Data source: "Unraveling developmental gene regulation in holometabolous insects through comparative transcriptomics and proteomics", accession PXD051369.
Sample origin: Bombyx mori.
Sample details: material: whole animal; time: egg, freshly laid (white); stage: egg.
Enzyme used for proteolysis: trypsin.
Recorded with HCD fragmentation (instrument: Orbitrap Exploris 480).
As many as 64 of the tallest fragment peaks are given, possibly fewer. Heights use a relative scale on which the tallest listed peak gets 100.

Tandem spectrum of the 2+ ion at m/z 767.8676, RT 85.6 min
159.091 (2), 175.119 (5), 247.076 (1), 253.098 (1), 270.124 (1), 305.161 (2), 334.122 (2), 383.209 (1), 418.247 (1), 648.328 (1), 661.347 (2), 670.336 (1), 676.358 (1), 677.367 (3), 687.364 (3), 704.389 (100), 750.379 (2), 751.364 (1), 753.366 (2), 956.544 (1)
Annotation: y9 956.54, b2 +MD 247.08
First choice: MDMSNPEAVLQATK, weak